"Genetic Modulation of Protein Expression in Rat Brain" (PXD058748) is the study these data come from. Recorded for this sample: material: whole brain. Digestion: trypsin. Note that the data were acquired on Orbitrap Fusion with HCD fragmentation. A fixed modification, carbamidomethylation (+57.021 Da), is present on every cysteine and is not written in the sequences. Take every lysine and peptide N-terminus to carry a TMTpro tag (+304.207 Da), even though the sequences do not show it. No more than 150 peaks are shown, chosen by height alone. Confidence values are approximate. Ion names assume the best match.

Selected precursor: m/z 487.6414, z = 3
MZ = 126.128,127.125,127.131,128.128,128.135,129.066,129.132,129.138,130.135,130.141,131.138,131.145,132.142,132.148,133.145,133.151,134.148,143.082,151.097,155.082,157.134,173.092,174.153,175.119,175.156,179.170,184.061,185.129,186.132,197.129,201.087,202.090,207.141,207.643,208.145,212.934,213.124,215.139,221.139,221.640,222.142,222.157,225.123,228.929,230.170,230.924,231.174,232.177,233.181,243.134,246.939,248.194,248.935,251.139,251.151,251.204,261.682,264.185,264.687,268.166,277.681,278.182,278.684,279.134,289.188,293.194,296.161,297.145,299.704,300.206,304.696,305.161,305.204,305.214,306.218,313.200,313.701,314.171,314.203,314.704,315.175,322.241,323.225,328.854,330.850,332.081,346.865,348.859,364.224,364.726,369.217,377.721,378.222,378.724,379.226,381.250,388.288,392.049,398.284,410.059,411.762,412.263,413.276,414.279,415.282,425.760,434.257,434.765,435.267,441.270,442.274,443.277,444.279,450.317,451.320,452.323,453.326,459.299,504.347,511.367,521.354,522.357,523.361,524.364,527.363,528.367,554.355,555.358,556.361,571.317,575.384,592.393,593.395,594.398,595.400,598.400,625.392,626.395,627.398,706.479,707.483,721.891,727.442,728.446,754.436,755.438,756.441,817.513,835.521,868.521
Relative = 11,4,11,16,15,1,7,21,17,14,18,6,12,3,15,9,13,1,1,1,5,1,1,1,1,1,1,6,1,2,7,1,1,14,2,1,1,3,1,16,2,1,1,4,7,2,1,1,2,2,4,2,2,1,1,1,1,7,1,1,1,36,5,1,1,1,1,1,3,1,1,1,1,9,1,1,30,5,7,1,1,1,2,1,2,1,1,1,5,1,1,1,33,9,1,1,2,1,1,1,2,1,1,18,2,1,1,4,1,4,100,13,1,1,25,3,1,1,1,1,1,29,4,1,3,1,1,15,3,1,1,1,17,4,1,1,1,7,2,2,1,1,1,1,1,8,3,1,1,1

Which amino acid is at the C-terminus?
Lysine, symbol K.

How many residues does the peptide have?
8 residues.

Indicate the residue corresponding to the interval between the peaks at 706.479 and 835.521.
The match is glutamate (E): gap 129.042, residue mass 129.043.

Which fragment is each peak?
442.274 -> b1, 278.182 -> b2++, 378.222 -> b4++, 313.701 -> b3++, 522.357 -> y2, 451.320 -> y1, 129.138 -> reporter ion, 131.138 -> reporter ion, 414.279 -> a1, 593.395 -> y3, 130.135 -> reporter ion, 128.128 -> reporter ion, 221.640 -> b1++, 128.135 -> reporter ion, 133.145 -> reporter ion, 555.358 -> b2, 130.141 -> reporter ion, 134.148 -> reporter ion, 443.277 -> b1 M+1, 132.142 -> reporter ion, 127.131 -> reporter ion, 126.128 -> reporter ion, 378.724 -> b4++ M+1, 305.214 -> whole tag, 133.151 -> reporter ion, 755.438 -> b4, 626.395 -> b3, 201.087 -> AE internal, 129.132 -> reporter ion, 314.203 -> b3++ M+1, 185.129 -> LA internal, 131.145 -> reporter ion, 278.684 -> b2++ M+1, 157.134 -> LA-CO internal, 314.171 -> LAE internal, 523.361 -> y2 M+1, 127.125 -> reporter ion, 594.398 -> y3 M+1, 434.765 -> b5++, 527.363 -> a2, 132.148 -> reporter ion, 452.323 -> y1 M+1, 215.139 -> EL-CO internal, 756.441 -> b4 M+1, 556.361 -> b2 M+1, 222.142 -> b1++ M+1, 706.479 -> y4, 243.134 -> EL internal, 415.282 -> a1 M+1, 627.398 -> b3 M+1, 435.267 -> b5++ M+1, 727.442 -> a4, 173.092 -> AE-CO internal, 444.279 -> b1 M+2, 835.521 -> y5, 296.161 -> LAE-H2O internal, 707.483 -> y4 M+1, 379.226 -> b4++ M+2, 369.217 -> b4-H2O++, 598.400 -> a3, 304.696 -> b3-H2O++, 314.704 -> b3++ M+2, 143.082 -> AA internal, 315.175 -> LAE internal M+1, 225.123 -> EL-H2O internal, 186.132 -> LA internal M+1, 306.218 -> whole tag M+1, 202.090 -> AE internal M+1, 728.446 -> a4 M+1, 261.682 -> y2++, 453.326 -> y1 M+2, 504.347 -> y2-H2O, 528.367 -> a2 M+1, 425.760 -> b5-H2O++, 524.364 -> y2 M+2, 595.400 -> y3 M+2, 817.513 -> y5-H2O, 868.521 -> b5, 575.384 -> y3-H2O

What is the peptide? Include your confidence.
HLAELAAK (confident)

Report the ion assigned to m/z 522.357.
The signal at m/z 522.357 is annotated y2: the last 2 residues (AK), charge 1+.